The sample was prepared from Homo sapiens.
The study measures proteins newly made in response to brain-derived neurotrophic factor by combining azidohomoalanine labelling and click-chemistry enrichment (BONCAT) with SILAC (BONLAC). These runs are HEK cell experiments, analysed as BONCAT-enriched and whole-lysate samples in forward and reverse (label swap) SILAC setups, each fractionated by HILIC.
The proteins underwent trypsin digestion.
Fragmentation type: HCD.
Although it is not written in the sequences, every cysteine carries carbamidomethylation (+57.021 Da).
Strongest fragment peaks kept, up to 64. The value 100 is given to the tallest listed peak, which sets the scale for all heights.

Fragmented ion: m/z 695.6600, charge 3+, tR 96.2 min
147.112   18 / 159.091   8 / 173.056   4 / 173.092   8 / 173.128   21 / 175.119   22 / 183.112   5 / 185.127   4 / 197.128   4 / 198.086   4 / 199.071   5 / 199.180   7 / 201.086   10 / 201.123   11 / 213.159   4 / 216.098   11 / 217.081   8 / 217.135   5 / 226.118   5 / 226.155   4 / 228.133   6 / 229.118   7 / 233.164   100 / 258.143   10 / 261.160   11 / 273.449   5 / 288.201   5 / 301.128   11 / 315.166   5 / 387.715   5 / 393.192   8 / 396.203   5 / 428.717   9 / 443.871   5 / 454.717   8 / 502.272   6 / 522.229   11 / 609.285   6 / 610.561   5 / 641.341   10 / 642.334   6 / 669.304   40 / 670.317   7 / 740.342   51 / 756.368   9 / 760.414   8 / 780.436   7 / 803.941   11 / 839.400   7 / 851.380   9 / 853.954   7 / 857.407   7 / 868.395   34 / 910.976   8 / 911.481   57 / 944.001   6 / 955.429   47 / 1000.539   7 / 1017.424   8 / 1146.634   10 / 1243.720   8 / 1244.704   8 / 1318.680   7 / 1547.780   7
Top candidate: HYLNLDTCLSQAFEMSR, 0.90
Calculated mass: 2083.9455 Da | Error: +6.0 ppm | Backbone bonds with an ion: 11 of 16 | Protein match: DNA polymerase epsilon catalytic subunit A (POLE, Q07864) | Species: Homo sapiens
Assigned peaks: y6+ at 740.342, y8+ at 955.429, y5+ at 669.304, y7+ at 868.395, y1+ at 175.119, y4+ at 522.229, b2+ at 301.128, b5+ at 641.341, y7-NH3+ at 851.380, b6+ at 756.368, y3+ at 393.192, b7-H2O+ at 839.400, b7+ at 857.407, b10++ at 609.285, b3-H2O+ at 396.203